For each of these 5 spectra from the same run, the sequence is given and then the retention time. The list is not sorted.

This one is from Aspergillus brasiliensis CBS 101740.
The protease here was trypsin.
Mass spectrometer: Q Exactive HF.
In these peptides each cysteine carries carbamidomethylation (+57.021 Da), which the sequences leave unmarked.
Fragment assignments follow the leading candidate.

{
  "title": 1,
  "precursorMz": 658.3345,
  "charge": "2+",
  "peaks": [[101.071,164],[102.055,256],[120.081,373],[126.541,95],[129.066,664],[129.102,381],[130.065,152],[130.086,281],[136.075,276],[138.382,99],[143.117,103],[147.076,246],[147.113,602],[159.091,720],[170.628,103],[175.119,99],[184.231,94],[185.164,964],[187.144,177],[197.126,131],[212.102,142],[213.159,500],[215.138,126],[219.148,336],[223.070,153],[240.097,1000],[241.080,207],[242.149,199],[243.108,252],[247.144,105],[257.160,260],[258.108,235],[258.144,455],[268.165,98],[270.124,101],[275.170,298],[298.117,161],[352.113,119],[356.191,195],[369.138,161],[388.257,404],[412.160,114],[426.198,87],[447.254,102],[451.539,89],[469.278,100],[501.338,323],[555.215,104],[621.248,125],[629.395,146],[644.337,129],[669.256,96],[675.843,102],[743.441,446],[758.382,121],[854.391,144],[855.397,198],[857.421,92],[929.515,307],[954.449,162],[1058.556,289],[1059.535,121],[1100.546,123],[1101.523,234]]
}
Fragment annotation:
m/z 147.113: y1 +K
m/z 275.170: y2 +Q
m/z 388.257: y3 +L
m/z 501.338: y4 +L
m/z 629.395: y5 +Q
m/z 743.441: y6 +N
m/z 929.515: y7 +W
m/z 1058.556: y8 +E
m/z 258.108: b2 +EQ
m/z 129.102: y1-H2O
m/z 130.086: y1-NH3
m/z 257.160: y2-H2O
m/z 258.144: y2-NH3
m/z 240.097: b2-H2O
m/z 241.080: b2-NH3
m/z 369.138: b3-H2O
m/z 555.215: b4-H2O
m/z 669.256: b5-H2O
m/z 102.055: a1
m/z 242.149: int(QL)
m/z 243.108: int(NQ)
m/z 356.191: int(NQL)
m/z 469.278: int(NQLL)
m/z 101.071: immonium Q
m/z 159.091: immonium W
Putative peptide: EQEWNQLLQK, 99%
Elution time: 51.2 minutes

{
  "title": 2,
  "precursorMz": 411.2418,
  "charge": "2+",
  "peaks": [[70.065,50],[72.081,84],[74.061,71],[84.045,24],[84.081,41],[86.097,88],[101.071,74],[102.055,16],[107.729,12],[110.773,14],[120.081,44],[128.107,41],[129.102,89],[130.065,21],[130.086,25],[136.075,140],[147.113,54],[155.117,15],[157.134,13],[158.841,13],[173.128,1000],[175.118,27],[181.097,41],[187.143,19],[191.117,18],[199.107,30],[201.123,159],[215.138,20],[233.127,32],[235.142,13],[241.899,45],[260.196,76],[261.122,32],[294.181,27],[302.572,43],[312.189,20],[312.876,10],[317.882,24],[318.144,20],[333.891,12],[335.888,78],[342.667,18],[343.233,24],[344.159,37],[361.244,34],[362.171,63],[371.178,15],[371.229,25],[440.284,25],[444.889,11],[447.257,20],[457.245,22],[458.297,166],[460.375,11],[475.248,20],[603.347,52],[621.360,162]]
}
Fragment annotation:
m/z 147.113: y1 +K
m/z 260.196: y2 +L
m/z 361.244: y3 +T
m/z 458.297: y4 +P
m/z 621.360: y5 +Y
m/z 201.123: b2 +TV
m/z 129.102: y1-H2O
m/z 130.086: y1-NH3
m/z 343.233: y3-H2O
m/z 440.284: y4-H2O
m/z 603.347: y5-H2O
m/z 74.061: a1
m/z 173.128: a2
m/z 181.097: int(PT-H2O)
m/z 187.143: int(TL-CO)
m/z 199.107: int(PT)
m/z 215.138: int(TL)
m/z 233.127: int(YP-CO)
m/z 261.122: int(YP)
m/z 294.181: int(PTL-H2O)
m/z 312.189: int(PTL)
m/z 344.159: int(YPT-H2O)
m/z 362.171: int(YPT)
m/z 70.065: immonium P
m/z 72.081: immonium V
m/z 84.081: immonium K-NH3
m/z 86.097: immonium L/I
m/z 136.075: immonium Y
Putative peptide: TVYPTLK, 99%
Elution time: 27.6 minutes

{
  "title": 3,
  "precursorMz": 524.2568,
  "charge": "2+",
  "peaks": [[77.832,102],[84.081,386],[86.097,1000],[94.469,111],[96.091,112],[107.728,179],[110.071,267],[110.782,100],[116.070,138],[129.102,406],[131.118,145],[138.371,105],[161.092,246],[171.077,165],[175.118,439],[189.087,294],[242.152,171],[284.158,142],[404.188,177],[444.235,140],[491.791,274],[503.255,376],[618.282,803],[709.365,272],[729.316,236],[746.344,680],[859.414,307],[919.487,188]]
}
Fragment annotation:
m/z 175.118: y1 +R
m/z 404.188: y3 +ND
m/z 503.255: y4 +V
m/z 618.282: y5 +D
m/z 746.344: y6 +Q
m/z 859.414: y7 +L
m/z 189.087: b2 +ST
m/z 729.316: y6-NH3
m/z 171.077: b2-H2O
m/z 284.158: b3-H2O
m/z 161.092: a2
m/z 86.097: immonium L/I
Putative peptide: STLQDVNDR, 99%
Elution time: 14.3 minutes

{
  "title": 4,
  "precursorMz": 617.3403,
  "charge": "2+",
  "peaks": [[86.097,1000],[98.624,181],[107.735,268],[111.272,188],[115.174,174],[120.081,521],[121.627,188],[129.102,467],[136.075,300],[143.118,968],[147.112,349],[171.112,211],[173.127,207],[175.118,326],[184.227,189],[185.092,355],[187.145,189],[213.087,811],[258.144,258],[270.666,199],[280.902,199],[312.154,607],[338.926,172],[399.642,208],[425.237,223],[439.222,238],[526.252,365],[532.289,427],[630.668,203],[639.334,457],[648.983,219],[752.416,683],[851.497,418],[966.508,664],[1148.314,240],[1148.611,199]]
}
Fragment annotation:
m/z 147.112: y1 +K
m/z 439.222: y3 +YE
m/z 526.252: y4 +S
m/z 639.334: y5 +I
m/z 752.416: y6 +L
m/z 851.497: y7 +V
m/z 966.508: y8 +D
m/z 532.289: y9++ +P
m/z 171.112: b2 +GI
m/z 129.102: y1-H2O
m/z 258.144: y2-H2O
m/z 143.118: a2
m/z 185.092: int(PD-CO)
m/z 213.087: int(PD)
m/z 312.154: int(PDV)
m/z 425.237: int(IPDV)
m/z 86.097: immonium L/I
m/z 136.075: immonium Y
Putative peptide: GIPDVLISYEK, 99%
Elution time: 65.5 minutes

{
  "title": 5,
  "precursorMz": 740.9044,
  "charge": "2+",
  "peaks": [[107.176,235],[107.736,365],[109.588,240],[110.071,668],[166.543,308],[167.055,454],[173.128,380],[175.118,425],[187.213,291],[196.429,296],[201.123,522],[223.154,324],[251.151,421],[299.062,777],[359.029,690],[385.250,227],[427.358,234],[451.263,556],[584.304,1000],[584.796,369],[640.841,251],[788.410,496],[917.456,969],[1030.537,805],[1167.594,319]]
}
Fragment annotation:
m/z 175.118: y1 +R
m/z 788.410: y6
m/z 917.456: y7 +E
m/z 1030.537: y8 +I
m/z 1167.594: y9 +H
m/z 584.304: y9++
m/z 640.841: y10++ +L
m/z 201.123: b2 +SI
m/z 451.263: b4 +LH
m/z 173.128: a2
m/z 223.154: int(LH-CO)
m/z 251.151: int(LH)
m/z 110.071: immonium H
Putative peptide: SILHIEHYANKR, 99%
Elution time: 16.1 minutes